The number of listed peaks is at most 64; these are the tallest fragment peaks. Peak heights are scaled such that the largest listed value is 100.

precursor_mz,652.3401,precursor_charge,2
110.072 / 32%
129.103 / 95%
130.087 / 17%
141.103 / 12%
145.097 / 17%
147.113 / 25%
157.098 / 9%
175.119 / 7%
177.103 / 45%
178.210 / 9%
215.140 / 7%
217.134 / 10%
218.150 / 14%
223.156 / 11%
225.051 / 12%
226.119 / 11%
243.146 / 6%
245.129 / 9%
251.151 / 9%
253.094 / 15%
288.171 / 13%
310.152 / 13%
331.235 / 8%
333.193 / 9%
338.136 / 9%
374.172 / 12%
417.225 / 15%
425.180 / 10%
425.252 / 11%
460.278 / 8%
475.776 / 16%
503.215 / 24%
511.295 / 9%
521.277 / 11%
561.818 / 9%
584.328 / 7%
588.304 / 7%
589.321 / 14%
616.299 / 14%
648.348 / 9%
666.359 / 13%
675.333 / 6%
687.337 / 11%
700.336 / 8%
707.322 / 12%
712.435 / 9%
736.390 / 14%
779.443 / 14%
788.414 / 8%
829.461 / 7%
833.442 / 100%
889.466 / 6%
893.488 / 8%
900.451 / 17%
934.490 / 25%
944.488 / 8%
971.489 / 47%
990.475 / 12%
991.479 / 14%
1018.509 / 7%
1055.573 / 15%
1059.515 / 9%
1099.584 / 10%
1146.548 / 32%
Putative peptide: not identified

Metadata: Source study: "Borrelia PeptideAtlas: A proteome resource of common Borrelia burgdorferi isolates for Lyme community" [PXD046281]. The sample under study is from Borreliella burgdorferi. Sample conditions: run type: fraction series; strain: B31-5A4; extract: total proteome, high pH reversed-phase fractionation; fraction: fraction 7.